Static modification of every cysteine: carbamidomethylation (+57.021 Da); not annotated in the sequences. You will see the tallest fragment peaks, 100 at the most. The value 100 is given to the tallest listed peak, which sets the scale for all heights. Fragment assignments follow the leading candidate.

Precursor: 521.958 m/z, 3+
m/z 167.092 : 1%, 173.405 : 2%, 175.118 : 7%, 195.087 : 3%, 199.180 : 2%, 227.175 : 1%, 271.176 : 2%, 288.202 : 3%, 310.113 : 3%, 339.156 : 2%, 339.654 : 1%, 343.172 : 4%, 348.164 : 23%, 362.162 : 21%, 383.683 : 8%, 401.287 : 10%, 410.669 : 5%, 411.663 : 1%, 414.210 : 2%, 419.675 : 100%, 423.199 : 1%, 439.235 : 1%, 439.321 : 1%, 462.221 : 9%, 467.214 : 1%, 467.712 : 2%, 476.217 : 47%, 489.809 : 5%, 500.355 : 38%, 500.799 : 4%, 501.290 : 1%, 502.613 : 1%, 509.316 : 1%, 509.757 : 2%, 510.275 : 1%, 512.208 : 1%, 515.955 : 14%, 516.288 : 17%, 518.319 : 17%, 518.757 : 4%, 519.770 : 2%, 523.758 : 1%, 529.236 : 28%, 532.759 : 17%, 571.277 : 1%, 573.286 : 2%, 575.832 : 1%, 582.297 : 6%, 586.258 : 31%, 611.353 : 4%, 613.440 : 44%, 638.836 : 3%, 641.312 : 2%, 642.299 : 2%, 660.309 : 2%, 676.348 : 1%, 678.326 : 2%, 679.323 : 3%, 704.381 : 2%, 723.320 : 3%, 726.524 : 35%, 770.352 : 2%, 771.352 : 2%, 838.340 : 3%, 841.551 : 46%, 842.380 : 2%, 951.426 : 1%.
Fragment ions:
ion	m/z
int. GH-CO	167.092
y1	175.118
int. GH	195.087
int. LI-CO	199.180
int. LI	227.175
y2-NH3	271.176
y2	288.202
int. DGH	310.113
b3	343.172
b7^2	362.162
y3	401.287
b8-H2O^2	410.669
b4	414.210
b8^2	419.675
int. GHDL	423.199
b9-H2O^2	467.214
b9^2	476.217
y8^2	489.809
y4	500.355
y9-H2O^2	509.316
b5-NH3	512.208
prec-H2O^3	515.955
prec-H2O^3 iso1	516.288
y9^2	518.319
b10-H2O^2	523.758
b5	529.236
b10^2	532.759
b11-H2O^2	573.286
y10^2	575.832
b11^2	582.297
b6	586.258
y11^2	611.353
y5	613.440
b12^2	638.836
y13^2	704.381
b7	723.320
y6	726.524
b8	838.340
y7	841.551
b9	951.426
Putative IDs: {"RADADGHDLIVLLR": "confident, 99%"}
Modified residues: none; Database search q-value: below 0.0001; Measured neutral mass: 1562.852 Da; Stretches of unproven order: A2-D3

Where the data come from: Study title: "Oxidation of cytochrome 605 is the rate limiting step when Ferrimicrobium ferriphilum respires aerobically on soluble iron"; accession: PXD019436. The sample originates from Ferrimicrobium acidiphilum DSM 19497. Digestion enzyme: trypsin. Acquisition details: instrument Orbitrap Fusion, fragmentation HCD.